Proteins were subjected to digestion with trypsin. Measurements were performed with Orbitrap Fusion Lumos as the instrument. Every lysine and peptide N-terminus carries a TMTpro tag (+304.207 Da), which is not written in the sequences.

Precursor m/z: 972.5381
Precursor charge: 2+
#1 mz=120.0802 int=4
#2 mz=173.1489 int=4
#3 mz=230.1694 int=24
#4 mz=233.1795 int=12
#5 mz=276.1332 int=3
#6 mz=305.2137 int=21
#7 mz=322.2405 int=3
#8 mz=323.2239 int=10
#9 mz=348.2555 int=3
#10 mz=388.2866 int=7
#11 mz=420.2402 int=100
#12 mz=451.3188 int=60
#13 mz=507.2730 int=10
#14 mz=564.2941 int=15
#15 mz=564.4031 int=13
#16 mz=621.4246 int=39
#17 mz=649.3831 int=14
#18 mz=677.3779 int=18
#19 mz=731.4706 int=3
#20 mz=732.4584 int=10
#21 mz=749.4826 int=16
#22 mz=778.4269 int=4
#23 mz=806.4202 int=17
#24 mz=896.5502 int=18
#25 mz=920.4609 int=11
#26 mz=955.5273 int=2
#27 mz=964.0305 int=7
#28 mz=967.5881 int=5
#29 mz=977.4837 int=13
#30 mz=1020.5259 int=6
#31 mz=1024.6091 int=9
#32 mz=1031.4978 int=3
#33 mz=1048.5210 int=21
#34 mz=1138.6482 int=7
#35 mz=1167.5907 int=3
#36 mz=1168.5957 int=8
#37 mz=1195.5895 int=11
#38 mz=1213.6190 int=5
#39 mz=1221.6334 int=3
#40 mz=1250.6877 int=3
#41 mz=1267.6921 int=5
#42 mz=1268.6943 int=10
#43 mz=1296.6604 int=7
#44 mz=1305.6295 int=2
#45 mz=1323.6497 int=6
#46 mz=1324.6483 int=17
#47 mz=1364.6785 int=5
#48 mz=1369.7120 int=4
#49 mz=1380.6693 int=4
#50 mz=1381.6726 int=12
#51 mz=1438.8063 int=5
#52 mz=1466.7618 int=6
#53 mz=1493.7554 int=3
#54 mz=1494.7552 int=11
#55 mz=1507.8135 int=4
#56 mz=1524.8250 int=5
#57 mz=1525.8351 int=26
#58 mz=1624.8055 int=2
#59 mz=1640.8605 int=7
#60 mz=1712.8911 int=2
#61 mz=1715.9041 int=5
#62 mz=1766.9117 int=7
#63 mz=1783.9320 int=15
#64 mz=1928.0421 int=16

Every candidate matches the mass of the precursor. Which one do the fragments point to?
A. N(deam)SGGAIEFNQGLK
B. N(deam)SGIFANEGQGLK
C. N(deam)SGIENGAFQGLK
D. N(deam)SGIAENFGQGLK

C
A count of matched b and y ions gives 12 for A, 14 for B, 22 for C and 14 for D.

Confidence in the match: almost certain
Peak labels:
* 120.0802 = F immonium
* 276.1332 = FQ internal
* 305.2137 = whole tag
* 420.2402 = b1
* 451.3188 = y1
* 507.2730 = b2
* 564.2941 = b3
* 564.4031 = y2
* 621.4246 = y3
* 649.3831 = a4
* 677.3779 = b4
* 731.4706 = y4-H2O
* 732.4584 = y4-NH3
* 749.4826 = y4
* 778.4269 = a5
* 806.4202 = b5
* 896.5502 = y5
* 920.4609 = b6
* 964.0305 = precursor-NH3²⁺
* 967.5881 = y6
* 977.4837 = b7
* 1020.5259 = a8
* 1024.6091 = y7
* 1031.4978 = b8-NH3
* 1048.5210 = b8
* 1138.6482 = y8
* 1167.5907 = a9
* 1195.5895 = b9
* 1267.6921 = y9
* 1305.6295 = b10-H2O
* 1323.6497 = b10
* 1380.6693 = b11
* 1493.7554 = b12
* 1507.8135 = y12-NH3
* 1524.8250 = y12